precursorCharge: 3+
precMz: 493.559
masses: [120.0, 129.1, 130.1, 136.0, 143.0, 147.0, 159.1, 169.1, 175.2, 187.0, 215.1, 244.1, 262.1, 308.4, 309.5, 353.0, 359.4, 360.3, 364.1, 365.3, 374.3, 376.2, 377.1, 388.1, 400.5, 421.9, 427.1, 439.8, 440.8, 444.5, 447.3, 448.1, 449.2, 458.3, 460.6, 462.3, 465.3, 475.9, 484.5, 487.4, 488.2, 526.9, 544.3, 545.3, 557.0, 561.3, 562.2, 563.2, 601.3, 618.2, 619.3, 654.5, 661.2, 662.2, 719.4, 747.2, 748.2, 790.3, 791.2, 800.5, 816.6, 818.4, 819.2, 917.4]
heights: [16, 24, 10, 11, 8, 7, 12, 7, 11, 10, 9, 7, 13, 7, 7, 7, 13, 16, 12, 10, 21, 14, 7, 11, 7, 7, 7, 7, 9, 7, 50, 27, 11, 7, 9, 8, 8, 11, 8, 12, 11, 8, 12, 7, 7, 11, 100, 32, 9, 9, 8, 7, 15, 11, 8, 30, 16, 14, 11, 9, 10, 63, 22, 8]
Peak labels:
y1-H2O 129.1
y1 147.0
y2-NH3 187.0
b4(2+) 262.1
b6(2+) 374.3
y4 447.3
y5-H2O 544.3
y5 562.2
y5 iso1 563.2
b6 747.2
b6 iso1 748.2
b8 917.4
Matches:
* KINS(ph)SHVAN(deam)NEGK	tentative, 50%
* KINS(ph)SHVANN(deam)EGK	speculative, 30%
* KINSS(ph)HVANN(deam)EGK	speculative, 10%
The site of the modification is ambiguous.
Precursor neutral mass: 1477.655 Da

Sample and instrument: The sample originates from Plasmodium berghei anka. The sample: strain: ANKA. MS2 resolution: low (0.5 m/z tolerance).